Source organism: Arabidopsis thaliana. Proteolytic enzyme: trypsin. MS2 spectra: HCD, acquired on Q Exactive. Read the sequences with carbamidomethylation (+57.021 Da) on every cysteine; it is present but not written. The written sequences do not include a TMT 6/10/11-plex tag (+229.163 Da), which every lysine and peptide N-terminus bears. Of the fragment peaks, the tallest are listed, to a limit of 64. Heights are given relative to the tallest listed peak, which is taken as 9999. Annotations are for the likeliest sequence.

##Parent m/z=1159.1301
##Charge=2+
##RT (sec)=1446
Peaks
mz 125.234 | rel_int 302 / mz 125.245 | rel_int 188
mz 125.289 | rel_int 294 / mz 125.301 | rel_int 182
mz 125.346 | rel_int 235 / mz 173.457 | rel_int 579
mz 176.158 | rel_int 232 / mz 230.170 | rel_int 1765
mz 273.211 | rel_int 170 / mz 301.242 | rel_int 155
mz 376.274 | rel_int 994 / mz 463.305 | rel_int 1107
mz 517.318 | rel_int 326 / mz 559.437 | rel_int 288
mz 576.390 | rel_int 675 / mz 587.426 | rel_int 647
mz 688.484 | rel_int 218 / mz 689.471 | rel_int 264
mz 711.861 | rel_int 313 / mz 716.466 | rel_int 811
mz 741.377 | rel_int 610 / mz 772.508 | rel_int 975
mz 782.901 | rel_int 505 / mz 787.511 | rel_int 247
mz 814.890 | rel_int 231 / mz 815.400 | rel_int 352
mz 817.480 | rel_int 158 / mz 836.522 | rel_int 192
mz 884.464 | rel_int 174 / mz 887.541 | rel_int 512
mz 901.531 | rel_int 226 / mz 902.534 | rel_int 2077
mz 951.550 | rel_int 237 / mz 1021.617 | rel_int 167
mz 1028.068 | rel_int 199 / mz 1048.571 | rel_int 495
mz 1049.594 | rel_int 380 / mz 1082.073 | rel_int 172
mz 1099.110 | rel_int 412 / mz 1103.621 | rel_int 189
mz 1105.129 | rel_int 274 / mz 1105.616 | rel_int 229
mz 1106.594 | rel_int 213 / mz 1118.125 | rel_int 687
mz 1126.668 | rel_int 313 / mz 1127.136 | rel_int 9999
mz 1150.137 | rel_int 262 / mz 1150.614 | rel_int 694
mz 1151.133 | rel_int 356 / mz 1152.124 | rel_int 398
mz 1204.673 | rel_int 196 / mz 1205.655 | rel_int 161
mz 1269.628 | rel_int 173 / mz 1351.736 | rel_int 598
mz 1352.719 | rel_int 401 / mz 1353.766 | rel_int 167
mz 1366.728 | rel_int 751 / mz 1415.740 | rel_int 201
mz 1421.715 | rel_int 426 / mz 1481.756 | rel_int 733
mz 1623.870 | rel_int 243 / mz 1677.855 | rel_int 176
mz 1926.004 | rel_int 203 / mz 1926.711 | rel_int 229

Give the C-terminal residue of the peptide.
K (lysine).

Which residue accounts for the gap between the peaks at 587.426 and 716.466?
The interval measures 129.040 and matches glutamate (E), residue mass 129.043.

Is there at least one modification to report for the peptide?
Yes. What should be reported: oxidation on M10.

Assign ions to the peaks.
ion	m/z
tag ion	230.170
y1+	376.274
y2+	463.305
a1+	559.437
y3+	576.390
b1+	587.426
a2+	688.484
y4+	689.471
b2+	716.466
b9++	741.377
y5-CH4SO+	772.508
b3+	787.511
b10++	814.890
y5+	836.522
y6-CH4SO+	887.541
b4+	902.534
y6+	951.550
y7-H2O+	1048.571
b5+	1049.594
p-CH4SO++	1127.136
p-H2O++	1150.137
p-NH3++	1150.614
b8+	1366.728
y10+	1415.740
b9+	1481.756

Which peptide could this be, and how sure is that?
KEADFTTDDM[Oxidation]ILSK
Confidence: 99%
Also possible: none

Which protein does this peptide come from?
Chloroplast stem-loop binding protein of 41 kDa b, chloroplastic (CSP41B, Q9SA52), residues 360 to 373; the same sequence is also encoded elsewhere (other genes: 1).

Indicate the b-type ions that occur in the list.
b1, b2, b3, b4, b5, b8, b9 and b10.

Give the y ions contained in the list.
y1, y2, y3, y4, y5, y6 and y10.

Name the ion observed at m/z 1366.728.
The identity of the m/z 1366.728 peak is b8+: the first 8 residues (KEADFTTD), charge 1+.